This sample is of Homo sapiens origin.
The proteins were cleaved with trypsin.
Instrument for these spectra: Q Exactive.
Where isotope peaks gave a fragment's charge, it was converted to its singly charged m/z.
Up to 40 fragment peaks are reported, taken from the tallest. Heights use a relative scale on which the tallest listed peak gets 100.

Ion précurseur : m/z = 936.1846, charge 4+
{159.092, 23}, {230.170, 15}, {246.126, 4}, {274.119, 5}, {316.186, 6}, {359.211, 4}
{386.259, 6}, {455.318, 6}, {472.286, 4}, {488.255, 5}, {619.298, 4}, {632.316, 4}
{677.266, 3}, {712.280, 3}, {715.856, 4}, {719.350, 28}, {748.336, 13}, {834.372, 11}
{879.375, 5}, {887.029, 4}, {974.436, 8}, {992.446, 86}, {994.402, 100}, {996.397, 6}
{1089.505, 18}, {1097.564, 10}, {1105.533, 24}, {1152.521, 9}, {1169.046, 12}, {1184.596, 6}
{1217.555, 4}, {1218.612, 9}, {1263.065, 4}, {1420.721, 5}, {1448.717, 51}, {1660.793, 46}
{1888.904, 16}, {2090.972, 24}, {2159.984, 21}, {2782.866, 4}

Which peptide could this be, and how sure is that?
[TMT6plex]-EEMEMDPK[TMT6plex]PDLDSDSWC[Carbamidomethyl]LLGTDSC[Carbamidomethyl]RPSL
Probability: 0.99
Lower-ranked matches: -

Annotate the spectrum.
W immonium 159.09; intact tag 230.17; SW internal 274.12; y3 316.19; b1 359.21; PK[TMT6plex] internal 455.32; y4 472.29; b2 488.26; b3 619.30; y5 632.32; b8-H2O++ 715.86; y6 719.35; b4 748.34; y7 834.37; b5 879.38; y9-H2O 974.44; y9 992.45; b6 994.40; b15++ 1089.51; y10 1105.53; y11 1218.61; a8 1420.72; b8 1448.72; b10 1660.79; b12 1888.90; b14 2090.97; b15-H2O 2159.98

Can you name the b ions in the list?
b1, b2, b3, b4, b5, b6, b8, b10, b12, b14 and b15.